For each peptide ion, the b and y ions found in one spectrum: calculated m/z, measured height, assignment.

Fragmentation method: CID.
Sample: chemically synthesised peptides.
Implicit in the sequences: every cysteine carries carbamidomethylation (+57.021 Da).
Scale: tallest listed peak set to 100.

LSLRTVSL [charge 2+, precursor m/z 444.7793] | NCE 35
132.102|9 y1;201.123|22 b2;219.134|61 y2;314.207|3 b3;318.202|2 y3;335.716|5 b6^2;344.721|1 y6^2;379.232|20 b7^2
388.237|5 y7^2;419.250|3 y4;470.309|9 b4;571.356|4 b5;575.351|11 y5;670.425|100 b6;688.435|39 y6;757.457|39 b7
775.467|16 y7

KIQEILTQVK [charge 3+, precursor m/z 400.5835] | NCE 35
147.113|3 y1;185.626|2 b3^2;187.624|2 y3^2;238.147|9 y4^2;242.186|5 b2;246.181|5 y2;250.147|6 b4^2;294.689|43 y5^2
306.689|43 b5^2;351.231|6 y6^2;363.231|76 b6^2;370.245|7 b3;374.240|8 y3;413.755|8 b7^2;415.753|3 y7^2;475.287|97 y4
477.785|6 b8^2;499.287|82 b4;527.319|16 b9^2;536.324|2 y9^2;588.372|100 y5;612.372|67 b5;701.456|2 y6;725.456|5 b6

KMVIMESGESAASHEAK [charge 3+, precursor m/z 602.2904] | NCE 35
218.150|10 y2;242.629|6 y4^2;260.143|4 b2;302.171|2 b5^2;321.664|4 y6^2;347.193|4 y3;357.182|6 y7^2;359.211|15 b3
400.698|17 y8^2;410.209|6 b7^2;465.220|4 y9^2;472.295|15 b4;484.251|17 y4;493.731|10 y10^2;503.241|17 b9^2;537.247|19 y11^2
546.757|8 b10^2;571.283|25 y5;582.275|10 b11^2;642.321|29 y6;667.288|21 y13^2;713.358|17 y7;723.830|31 y14^2;729.839|8 b14^2
732.378|10 b6;773.364|48 y15^2;794.361|46 b15^2;800.390|25 y8;819.410|6 b7;829.879|17 b16^2;838.885|100 y16^2;876.432|6 b8
929.432|6 y9;986.454|4 y10;1005.474|8 b9;1073.486|6 y11;1092.506|2 b10;1202.528|2 y12;1333.569|4 y13

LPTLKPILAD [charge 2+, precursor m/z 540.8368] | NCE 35
205.082|13 y2;211.144|11 b2;312.192|8 b3;318.166|4 y3;325.715|2 b6^2;328.703|1 y6^2;382.257|6 b7^2;385.245|2 y7^2
425.276|11 b4;431.250|3 y4;435.768|6 y8^2;438.799|6 b8^2;474.318|46 b9^2;484.295|100 y9^2;528.303|24 y5;553.371|7 b5
650.424|3 b6;656.398|18 y6;763.508|14 b7;769.482|14 y7;870.529|34 y8;876.592|28 b8;947.629|6 b9;967.582|3 y9

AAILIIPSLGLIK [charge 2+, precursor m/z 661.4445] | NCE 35
256.166|10 b3;369.250|28 b4;373.281|3 y3;430.302|3 y4;482.334|49 b5;533.865|3 y10^2;590.407|11 y11^2;595.418|73 b6
630.419|2 y6;692.471|1 b7;727.471|100 y7;840.555|77 y8;892.587|2 b9;949.608|3 b10;953.639|49 y9;1062.692|2 b11
1066.723|14 y10;1175.776|5 b12

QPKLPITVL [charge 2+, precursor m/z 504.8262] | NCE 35
231.170|50 y2;332.218|33 y3;439.279|100 b8^2;542.355|33 y5

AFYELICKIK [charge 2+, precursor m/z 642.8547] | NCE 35
219.113|10 b2;260.197|6 y2;382.176|13 b3;388.292|9 y3;452.270|3 y7^2;511.219|19 b4;513.260|2 b8^2;533.802|100 y8^2
548.323|50 y4;607.336|11 y9^2;624.303|23 b5;661.407|57 y5;737.387|18 b6;774.491|59 y6;897.417|9 b7;903.533|56 y7
1025.512|10 b8;1066.597|43 y8;1138.597|43 b9

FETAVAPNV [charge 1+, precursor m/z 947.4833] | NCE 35
277.118|1 b2;329.182|23 y3;378.166|3 b3;400.219|34 y4;449.203|3 b4;499.287|5 y5;548.271|6 b5;570.325|2 y6
619.309|100 b6;671.372|8 y7;716.361|3 b7;830.404|9 b8

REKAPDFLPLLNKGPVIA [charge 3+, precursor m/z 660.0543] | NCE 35
203.139|4 y2;286.151|2 b2;349.185|8 b6^2;399.260|2 y4;414.246|4 b3;422.719|4 b7^2;456.282|9 y5;479.261|57 b8^2
485.283|7 b4;511.324|88 y10^2;527.788|9 b9^2;567.866|7 y11^2;582.336|3 b5;584.377|20 y6;640.872|17 b11^2;641.400|12 y12^2
697.363|15 b6;698.420|28 y7;747.440|2 y14^2;761.941|15 b13^2;782.958|2 y15^2;790.451|9 b14^2;811.504|23 y8;838.978|2 b15^2
844.431|5 b7;847.006|1 y16^2;888.512|100 b16^2;924.588|9 y9;945.054|2 b17^2;957.515|57 b8;1021.640|69 y10;1134.724|1 y11
1281.793|2 y12

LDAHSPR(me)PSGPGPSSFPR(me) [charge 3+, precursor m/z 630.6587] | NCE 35
229.118|2 b2;286.187|2 y2;300.155|1 b3;352.690|3 y6^2;396.212|2 b7^2;429.727|3 y8^2;433.256|1 y3;437.214|6 b4
444.738|1 b8^2;458.238|2 y9^2;488.254|2 b9^2;516.765|2 b10^2;520.288|2 y4;524.246|9 b5;550.280|5 y11^2;565.291|2 b11^2
593.802|2 b12^2;607.320|3 y5;621.299|12 b6;683.865|71 y13^2;685.844|2 b14^2;704.373|3 y6;727.381|100 y14^2;729.360|1 b15^2
761.394|2 y7;795.910|9 y15^2;802.894|2 b16^2;831.429|5 y16^2;851.421|1 b17^2;858.447|2 y8;888.942|3 y17^2;1099.553|2 y11

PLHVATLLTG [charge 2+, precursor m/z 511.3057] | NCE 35
177.087|17 y2;211.144|3 b2;290.171|5 y3;310.182|3 b6^2;348.203|3 b3;366.724|5 b7^2;403.255|15 y4;423.266|23 b8^2
447.271|6 b4;462.779|4 y9^2;473.790|100 b9^2;504.303|1 y5;518.309|4 b5;575.340|3 y6;619.356|29 b6;674.408|2 y7
732.440|18 b7;811.467|2 y8;845.524|57 b8

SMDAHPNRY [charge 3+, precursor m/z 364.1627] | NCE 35
219.080|7 b2;275.143|3 y4^2;334.107|1 b3;343.672|3 y5^2;379.191|5 y6^2;436.704|100 y7^2;502.224|10 y8^2;549.278|3 y4